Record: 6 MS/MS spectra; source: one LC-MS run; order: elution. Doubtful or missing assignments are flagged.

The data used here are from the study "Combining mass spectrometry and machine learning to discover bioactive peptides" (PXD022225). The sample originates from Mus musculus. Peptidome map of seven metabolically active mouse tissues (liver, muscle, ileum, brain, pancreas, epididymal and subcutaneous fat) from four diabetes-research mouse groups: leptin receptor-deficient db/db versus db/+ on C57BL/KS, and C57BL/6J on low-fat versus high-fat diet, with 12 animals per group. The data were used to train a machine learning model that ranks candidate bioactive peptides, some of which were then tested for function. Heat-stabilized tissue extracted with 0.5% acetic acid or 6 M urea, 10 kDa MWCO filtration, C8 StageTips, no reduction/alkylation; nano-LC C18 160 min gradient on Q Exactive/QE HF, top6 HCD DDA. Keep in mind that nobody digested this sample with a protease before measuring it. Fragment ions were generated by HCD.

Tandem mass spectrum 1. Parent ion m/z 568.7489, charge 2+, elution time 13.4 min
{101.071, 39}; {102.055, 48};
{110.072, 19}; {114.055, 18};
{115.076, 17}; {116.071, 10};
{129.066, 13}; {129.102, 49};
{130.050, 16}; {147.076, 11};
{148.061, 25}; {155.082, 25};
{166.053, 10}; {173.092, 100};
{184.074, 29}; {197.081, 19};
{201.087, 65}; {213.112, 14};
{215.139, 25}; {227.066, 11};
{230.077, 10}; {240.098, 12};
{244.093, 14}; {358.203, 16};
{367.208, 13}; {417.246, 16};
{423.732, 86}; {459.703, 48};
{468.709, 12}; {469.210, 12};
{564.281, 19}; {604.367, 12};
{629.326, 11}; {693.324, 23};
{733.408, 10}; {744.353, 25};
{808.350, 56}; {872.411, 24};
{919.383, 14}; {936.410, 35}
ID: AEQDEM[+15.9949]RLE (prob. 98%)
Backbone bonds with an ion: 6 of 8
Order not fixed by the main ion series: A1-E2, R7-L8
Matched peaks:
  101.071 immonium Q
  102.055 immonium E
  130.050 y1-H2O
  148.061 y1
  173.092 a2
  201.087 b2
  244.093 internal-QD
  417.246 y3
  459.703 y7-H2O²⁺
  468.709 y7²⁺
  469.210 y7²⁺ iso1
  564.281 y4
  629.326 y5-CH4SO
  693.324 y5
  744.353 y6-CH4SO
  808.350 y6
  872.411 y7-CH4SO
  919.383 y7-NH3
  936.410 y7

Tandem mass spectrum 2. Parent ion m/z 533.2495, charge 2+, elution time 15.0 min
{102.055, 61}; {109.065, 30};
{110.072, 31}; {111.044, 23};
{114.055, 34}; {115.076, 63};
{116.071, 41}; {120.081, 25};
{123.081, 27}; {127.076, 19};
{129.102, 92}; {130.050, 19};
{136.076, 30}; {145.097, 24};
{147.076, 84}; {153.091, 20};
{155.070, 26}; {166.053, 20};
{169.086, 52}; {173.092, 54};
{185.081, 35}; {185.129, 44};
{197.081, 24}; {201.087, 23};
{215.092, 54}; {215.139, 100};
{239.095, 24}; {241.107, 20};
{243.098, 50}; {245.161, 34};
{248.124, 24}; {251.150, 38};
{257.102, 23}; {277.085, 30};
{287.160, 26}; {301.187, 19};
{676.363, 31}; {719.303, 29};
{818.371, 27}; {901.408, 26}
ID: [+42.0106]-AEM[+15.9949]GSKGVTAG (prob. 95%)
Backbone bonds with an ion: 6 of 10
Order not fixed by the main ion series: G4-G7, A10-G11
Matched peaks:
  102.055 immonium E
  114.055 b1
  147.076 y2
  243.098 b2
  248.124 y3
  676.363 y8
  719.303 b7
  818.371 b8
  901.408 b9-H2O

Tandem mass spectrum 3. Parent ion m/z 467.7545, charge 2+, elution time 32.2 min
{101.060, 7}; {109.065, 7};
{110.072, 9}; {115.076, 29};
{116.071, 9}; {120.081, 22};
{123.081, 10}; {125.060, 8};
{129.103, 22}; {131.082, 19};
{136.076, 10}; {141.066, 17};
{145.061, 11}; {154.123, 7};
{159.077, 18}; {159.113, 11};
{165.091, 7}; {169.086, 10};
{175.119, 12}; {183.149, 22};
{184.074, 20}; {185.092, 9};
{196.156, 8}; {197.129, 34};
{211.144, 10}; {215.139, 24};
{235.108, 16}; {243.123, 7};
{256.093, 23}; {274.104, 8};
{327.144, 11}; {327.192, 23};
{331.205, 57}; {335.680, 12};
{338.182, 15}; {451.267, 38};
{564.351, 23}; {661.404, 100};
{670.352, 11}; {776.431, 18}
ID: ASDPILYR (prob. 98%)
Backbone bonds with an ion: 6 of 7
Order not fixed by the main ion series: A1-S2
Matched peaks:
  131.082 a2
  136.076 immonium Y
  141.066 b2-H2O
  159.077 b2
  175.119 y1
  183.149 internal-PI-CO
  211.144 internal-PI
  256.093 b3-H2O
  274.104 b3
  331.205 y5²⁺
  338.182 y2
  451.267 y3
  564.351 y4
  661.404 y5
  776.431 y6

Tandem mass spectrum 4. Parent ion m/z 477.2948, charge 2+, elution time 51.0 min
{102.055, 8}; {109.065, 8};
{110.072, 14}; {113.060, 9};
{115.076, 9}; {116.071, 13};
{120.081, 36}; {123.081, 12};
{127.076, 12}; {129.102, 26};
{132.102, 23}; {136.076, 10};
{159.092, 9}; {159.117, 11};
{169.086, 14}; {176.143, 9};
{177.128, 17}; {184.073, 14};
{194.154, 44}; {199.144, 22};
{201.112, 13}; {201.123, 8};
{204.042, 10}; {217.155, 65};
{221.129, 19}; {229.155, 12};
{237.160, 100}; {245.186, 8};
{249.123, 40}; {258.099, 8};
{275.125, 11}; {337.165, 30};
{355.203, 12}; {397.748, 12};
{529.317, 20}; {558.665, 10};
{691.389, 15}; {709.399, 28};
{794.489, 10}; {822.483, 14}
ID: PLRTPGSLL (prob. 45%); VVNPWIII (prob. 15%)
Matched peaks (best match):
  132.102 y1
  245.186 y2
  355.203 b7²⁺
  691.389 b7-H2O
  709.399 b7
  794.489 a8
  822.483 b8

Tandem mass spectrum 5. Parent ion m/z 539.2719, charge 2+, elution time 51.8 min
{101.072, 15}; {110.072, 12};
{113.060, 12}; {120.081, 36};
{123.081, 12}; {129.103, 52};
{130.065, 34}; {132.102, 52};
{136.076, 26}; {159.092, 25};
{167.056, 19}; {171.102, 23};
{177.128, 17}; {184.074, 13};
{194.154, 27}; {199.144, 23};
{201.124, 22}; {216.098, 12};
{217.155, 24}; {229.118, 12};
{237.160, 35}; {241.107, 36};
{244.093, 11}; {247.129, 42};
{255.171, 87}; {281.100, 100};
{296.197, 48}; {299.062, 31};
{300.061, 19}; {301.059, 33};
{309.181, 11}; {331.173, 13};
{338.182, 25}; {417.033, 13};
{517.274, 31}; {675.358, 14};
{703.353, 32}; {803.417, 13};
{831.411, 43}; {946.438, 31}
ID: SSRVSWQDL (prob. 95%)
Backbone bonds with an ion: 5 of 8
Order not fixed by the main ion series: S1-R3, V4-S5
Matched peaks:
  101.072 immonium Q
  132.102 y1
  159.092 immonium W
  229.118 y2-H2O
  247.129 y2
  331.173 b3
  517.274 b5
  675.358 a6
  703.353 b6
  803.417 a7
  831.411 b7
  946.438 b8

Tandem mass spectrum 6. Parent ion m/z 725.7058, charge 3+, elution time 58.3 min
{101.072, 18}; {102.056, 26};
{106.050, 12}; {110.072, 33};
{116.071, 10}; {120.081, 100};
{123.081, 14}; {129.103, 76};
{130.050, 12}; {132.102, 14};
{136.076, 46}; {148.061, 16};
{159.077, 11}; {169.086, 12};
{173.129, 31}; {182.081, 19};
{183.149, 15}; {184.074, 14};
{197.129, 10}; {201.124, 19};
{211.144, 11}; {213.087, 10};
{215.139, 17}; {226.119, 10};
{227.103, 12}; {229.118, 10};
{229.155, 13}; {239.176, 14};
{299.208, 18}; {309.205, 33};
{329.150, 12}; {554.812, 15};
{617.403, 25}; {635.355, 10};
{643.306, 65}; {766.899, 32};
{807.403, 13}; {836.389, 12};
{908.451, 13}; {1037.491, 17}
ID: unidentified